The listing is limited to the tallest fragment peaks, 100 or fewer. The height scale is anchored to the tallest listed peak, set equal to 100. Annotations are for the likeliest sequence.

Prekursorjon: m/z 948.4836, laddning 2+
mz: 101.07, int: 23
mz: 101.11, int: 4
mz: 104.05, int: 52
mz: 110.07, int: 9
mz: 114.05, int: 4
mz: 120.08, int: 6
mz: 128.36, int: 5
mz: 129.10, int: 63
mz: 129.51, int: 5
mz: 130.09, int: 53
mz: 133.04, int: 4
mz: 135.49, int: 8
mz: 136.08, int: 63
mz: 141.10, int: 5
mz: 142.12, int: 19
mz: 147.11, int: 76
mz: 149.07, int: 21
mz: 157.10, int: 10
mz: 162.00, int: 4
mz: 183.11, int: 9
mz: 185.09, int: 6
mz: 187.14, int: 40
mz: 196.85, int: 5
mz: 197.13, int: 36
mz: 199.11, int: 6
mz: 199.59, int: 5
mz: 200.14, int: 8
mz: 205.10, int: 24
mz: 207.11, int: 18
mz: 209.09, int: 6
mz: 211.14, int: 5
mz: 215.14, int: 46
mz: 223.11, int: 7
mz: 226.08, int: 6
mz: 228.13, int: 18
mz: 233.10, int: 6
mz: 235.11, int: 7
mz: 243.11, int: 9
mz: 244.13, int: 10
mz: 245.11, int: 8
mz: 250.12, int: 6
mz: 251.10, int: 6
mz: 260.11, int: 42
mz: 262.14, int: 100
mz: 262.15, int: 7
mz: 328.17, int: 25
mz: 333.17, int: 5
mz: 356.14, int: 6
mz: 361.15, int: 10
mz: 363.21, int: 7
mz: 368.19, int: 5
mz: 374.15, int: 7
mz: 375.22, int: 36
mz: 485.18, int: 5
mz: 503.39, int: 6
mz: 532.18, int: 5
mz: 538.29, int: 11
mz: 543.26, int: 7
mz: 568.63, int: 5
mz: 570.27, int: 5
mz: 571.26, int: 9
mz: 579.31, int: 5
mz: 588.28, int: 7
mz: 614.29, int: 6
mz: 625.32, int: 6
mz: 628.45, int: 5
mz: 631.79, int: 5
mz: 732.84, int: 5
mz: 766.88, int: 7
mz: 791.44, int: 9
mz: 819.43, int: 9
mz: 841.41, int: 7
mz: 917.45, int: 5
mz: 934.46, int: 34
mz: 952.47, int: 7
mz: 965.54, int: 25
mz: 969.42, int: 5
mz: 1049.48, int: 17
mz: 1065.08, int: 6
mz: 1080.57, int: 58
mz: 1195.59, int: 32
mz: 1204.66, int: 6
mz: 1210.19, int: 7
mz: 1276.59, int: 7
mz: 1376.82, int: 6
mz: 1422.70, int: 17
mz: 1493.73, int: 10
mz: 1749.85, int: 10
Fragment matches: 147.11 is y1, 262.14 is y2, 375.22 is y3, 538.29 is y4, 625.32 is y5, 965.54 is y8, 1080.57 is y9, 1195.59 is y10, 841.41 is y14++, 215.14 is b2, 588.28 is b5, 1749.85 is b15, 129.10 is y1-H2O, 130.09 is y1-NH3, 244.13 is y2-H2O, 245.11 is y2-NH3, 766.88 is y13-H2O++, 197.13 is b2-H2O, 328.17 is b3-H2O, 570.27 is b5-H2O, 571.26 is b5-NH3, 187.14 is a2, 200.14 is int NL-CO, 205.10 is int TM-CO, 223.11 is int SY-CO, 228.13 is int NL, 233.10 is int TM, 243.11 is int QN, 251.10 is int SY, 260.11 is int MQ, 361.15 is int TMQ, 374.15 is int MQN, 101.07 is immonium Q, 101.11 is immonium K, 104.05 is immonium M, 136.08 is immonium Y
Leading candidate: ITMQNLN(deam)DRLASYLDK - 70%; alternatively LTMQNLN(deam)DRLASYLDK - 30%
Mass alone cannot separate the I and L versions.
Precursor neutral mass: 1894.953 Da

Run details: The sample was sourced from Mus musculus. The digestion used trypsin. Peptides were fragmented with HCD.